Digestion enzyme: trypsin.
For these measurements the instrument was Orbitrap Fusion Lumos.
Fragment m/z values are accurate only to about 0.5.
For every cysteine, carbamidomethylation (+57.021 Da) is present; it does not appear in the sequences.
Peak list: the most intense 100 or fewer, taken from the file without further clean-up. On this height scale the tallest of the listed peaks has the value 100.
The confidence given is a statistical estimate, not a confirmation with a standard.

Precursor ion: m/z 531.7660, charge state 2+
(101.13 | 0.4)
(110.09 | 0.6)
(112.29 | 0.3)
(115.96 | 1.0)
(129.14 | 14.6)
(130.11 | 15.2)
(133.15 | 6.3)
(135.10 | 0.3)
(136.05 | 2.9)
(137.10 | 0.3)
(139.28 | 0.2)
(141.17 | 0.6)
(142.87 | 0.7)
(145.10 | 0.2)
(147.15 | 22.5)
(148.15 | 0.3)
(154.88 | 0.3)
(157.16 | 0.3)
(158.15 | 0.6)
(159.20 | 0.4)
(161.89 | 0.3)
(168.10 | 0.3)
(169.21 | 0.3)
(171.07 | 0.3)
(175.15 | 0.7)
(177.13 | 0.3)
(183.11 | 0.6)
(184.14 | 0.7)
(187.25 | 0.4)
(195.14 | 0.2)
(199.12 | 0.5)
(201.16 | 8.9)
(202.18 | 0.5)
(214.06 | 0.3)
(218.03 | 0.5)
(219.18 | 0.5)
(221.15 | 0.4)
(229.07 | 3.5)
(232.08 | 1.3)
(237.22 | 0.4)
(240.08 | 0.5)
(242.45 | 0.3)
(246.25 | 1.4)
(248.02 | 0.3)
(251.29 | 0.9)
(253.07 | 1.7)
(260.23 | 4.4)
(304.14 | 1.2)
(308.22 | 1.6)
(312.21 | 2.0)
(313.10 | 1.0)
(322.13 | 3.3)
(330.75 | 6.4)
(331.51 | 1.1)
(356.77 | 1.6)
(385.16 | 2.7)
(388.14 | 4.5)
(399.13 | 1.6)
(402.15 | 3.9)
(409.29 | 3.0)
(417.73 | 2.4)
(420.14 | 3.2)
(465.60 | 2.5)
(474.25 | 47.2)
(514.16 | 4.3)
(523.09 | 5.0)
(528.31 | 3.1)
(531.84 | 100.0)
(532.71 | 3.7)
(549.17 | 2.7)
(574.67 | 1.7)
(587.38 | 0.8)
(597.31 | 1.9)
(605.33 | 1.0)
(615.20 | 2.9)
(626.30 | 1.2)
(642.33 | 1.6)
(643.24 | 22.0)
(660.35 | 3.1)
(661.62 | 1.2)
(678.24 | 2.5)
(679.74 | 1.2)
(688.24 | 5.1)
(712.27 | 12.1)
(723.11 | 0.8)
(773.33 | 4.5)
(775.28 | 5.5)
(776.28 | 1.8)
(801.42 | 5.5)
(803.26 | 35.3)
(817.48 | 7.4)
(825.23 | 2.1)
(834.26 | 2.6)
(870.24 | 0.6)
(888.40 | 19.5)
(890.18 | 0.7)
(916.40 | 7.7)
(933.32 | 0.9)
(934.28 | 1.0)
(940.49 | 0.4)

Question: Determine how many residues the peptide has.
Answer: A total of 8 residues.

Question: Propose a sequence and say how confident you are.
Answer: {"DLREECIK": "firm, 99%"}

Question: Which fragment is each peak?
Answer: y1 at 147.15, y2 at 260.23, y3 at 420.14, y4 at 549.17, y5 at 678.24, y6++ at 417.73, y7++ at 474.25, b2 at 229.07, b3 at 385.16, b4 at 514.16, b5 at 643.24, b6 at 803.26, b7 at 916.40, y1-H2O at 129.14, y5-H2O at 660.35, y5-H2O++ at 330.75, b5-NH3 at 626.30, a2 at 201.16, a6 at 775.28, a7 at 888.40

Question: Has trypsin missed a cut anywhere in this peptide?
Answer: Yes; the enzyme missed 1, after R3.

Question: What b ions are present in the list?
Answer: b2, b3, b4, b5, b6 and b7.

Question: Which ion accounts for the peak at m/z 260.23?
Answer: At m/z 260.23 the ion is y2, which denotes the last 2 residues (IK), charge 1+.

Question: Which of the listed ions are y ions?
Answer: y1, y2, y3, y4, y5, y6 and y7.